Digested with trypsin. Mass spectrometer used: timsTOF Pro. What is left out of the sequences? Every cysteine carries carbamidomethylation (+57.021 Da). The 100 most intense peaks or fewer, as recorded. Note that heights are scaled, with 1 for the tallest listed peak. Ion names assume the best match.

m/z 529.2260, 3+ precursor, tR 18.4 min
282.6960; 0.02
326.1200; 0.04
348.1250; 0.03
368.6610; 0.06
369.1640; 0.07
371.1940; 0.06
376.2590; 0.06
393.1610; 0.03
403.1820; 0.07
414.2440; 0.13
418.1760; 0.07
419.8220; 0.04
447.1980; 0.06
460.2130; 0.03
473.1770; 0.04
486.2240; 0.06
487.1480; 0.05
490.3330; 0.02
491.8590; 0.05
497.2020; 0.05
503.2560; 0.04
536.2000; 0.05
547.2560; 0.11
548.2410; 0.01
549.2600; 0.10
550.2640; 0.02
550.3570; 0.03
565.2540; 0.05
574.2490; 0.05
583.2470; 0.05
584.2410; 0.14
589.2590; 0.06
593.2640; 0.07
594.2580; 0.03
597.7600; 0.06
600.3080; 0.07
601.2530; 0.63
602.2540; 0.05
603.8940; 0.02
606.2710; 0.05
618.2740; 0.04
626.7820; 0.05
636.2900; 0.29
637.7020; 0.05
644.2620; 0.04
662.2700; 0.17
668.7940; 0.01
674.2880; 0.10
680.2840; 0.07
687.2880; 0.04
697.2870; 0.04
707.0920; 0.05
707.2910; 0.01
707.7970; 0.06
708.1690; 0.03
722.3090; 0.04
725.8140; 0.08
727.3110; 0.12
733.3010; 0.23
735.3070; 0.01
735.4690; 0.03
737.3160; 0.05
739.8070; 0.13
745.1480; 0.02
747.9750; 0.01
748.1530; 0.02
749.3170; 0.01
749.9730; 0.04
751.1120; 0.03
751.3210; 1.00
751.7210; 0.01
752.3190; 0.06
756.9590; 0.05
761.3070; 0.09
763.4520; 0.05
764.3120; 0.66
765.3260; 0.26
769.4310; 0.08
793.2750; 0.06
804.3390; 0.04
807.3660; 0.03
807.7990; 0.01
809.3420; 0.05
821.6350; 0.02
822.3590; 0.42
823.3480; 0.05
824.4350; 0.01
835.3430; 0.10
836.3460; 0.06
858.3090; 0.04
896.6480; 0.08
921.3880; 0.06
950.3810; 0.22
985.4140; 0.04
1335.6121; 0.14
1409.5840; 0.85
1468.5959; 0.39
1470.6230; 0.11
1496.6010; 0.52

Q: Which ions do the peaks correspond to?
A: 393.16 (y4), 549.26 (y5 +R), 636.29 (y6 +S), 751.32 (y7 +D), 822.36 (y8 +A), 985.41 (y9 +Y), 1470.62 (y13), 371.19 (b3 +DRV), 486.22 (b4 +D), 601.25 (b5 +D), 764.31 (b6 +Y), 835.34 (b7 +A), 418.18 (b7²⁺), 950.38 (b8 +D), 1409.58 (b12), 1496.60 (b13 +S), 618.27 (y6-H2O), 733.30 (y7-H2O), 804.34 (y8-H2O), 727.31 (y13-NH3²⁺), 583.25 (b5-H2O), 584.24 (b5-NH3), 739.81 (b13-H2O²⁺), 460.21 (SRSE internal), 550.26 (y5+i), 602.25 (b5+i), 752.32 (y7+i), 836.35 (b7+i)

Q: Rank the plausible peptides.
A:
1. DRVDDYADSRSESA (firm)

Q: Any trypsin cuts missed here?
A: Cleavage did not occur after R2 and R10; the total is 2.